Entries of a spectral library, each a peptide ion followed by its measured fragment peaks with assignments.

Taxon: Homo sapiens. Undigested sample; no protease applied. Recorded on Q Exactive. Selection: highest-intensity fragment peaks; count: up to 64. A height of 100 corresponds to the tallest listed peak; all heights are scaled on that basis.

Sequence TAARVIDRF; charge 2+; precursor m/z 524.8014
136.08 1
145.10 2 a2
166.05 2
173.09 2 b2
175.12 1
249.16 1
322.19 6 y2
516.29 1 precursor-NH3^2
550.30 1 y4
612.38 1 b6
649.37 3 y5
686.29 2
727.41 11 b7
788.44 2 y6-NH3
857.49 2
859.48 6 y7-NH3
883.51 4 b8
901.52 41
930.51 1 y8-NH3
989.54 2
1004.56 7
1048.59 100 precursor
Estimated probability: 99%

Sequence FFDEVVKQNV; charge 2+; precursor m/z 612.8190
120.08 88
129.10 30
132.10 17
136.08 26
166.05 34
166.09 20
173.09 7
182.08 8
183.15 8
212.10 7
228.17 12
233.15 17
239.09 12
240.13 6
241.09 7
245.08 14
251.10 7
263.10 8
265.12 13
267.15 100 a2
279.10 6
286.18 9
295.14 27 b2
299.06 13
329.15 15
342.18 9 y3-H2O
344.15 22 internal DEV
355.07 42
357.07 72
366.18 6
375.08 8
392.15 8 internal FDE
410.17 23 b3
420.99 8
443.21 12 internal DEVV
459.24 8
471.26 10 y4-NH3
473.24 16
488.28 44 y4
491.22 9 internal FDEV
494.03 7
535.28 6
539.21 12 b4
546.77 8
587.35 32 y5
590.28 6
601.11 14
610.29 8 a5
638.28 6 b5
666.37 9
681.36 8
686.42 11 y6
695.31 9
699.36 15
813.41 7
814.39 14
823.42 10
913.46 12 y8-NH3
930.49 33 y8
945.47 6
993.49 7 b8
1013.48 12
1108.52 8
1110.54 76
Estimated probability: 99%

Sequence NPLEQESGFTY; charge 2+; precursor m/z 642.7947
120.08 66 immonium F
132.10 9
136.08 81 immonium Y
163.09 8
165.05 31
166.09 10
173.13 7
174.06 15
182.08 91 y1
183.15 10
185.09 8
208.11 10
211.14 10
212.10 9 b2
219.11 8
227.10 11
229.12 7
237.12 9
240.10 7
243.14 10
249.16 8
257.20 21
265.12 9 y2-H2O
279.13 61
283.13 48 y2
293.11 7
295.17 17
325.19 13 b3
340.19 9
341.15 8
392.18 14
399.17 7
425.76 10
427.30 9
454.23 15 b4
494.68 16
496.30 7
498.26 10
504.21 11
572.18 13
582.29 12 b5
589.30 8
597.28 9
632.27 8
634.30 15
694.30 8 b6-NH3
711.33 15 b6
765.42 11
798.36 11 b7
812.48 7
819.37 7
834.48 8
837.37 21 b8-H2O
843.39 22
848.38 8
850.52 8
855.38 16 b8
872.35 7
878.51 100
958.45 11
963.60 26
991.59 100
1002.46 10 b9
1104.68 12
Estimated probability: 99%

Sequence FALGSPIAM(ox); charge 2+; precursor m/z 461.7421
120.08 28
130.05 2
131.07 2
133.09 7
136.08 5
138.05 2
149.03 3
149.04 3
166.05 36 y1
166.09 1
173.09 13 y2-CH4SO
175.10 2
177.11 2
183.15 7
185.13 2
191.12 15 a2
207.11 2
211.14 6
219.08 1 y2-H2O
219.11 14 b2
223.06 2
224.10 2 internal GSP-H2O
225.04 2
237.09 35 y2
242.11 2 internal GSP
273.16 2
274.12 2
282.18 5 internal PIA
316.17 1
327.20 2
329.18 2 internal ALGS
341.02 9
343.00 2
345.15 2
355.20 3 internal LGSP
358.21 2
359.03 100
363.17 3
383.23 3 y4-CH4SO
408.22 2
426.23 3
429.09 38
429.24 2
431.23 1
440.29 2
445.12 4
447.10 1
447.23 18 y4
458.24 4 b5-H2O
468.28 2
476.25 3 b5
494.30 1
521.31 2
527.28 1 y6-CH4SO
534.26 2 y5
539.32 3
544.31 2
555.29 4 b6-H2O
573.30 4 b6
596.27 1
640.37 2 y7-CH4SO
668.37 2 b7-H2O
686.38 2
690.38 3
Estimated probability: 99%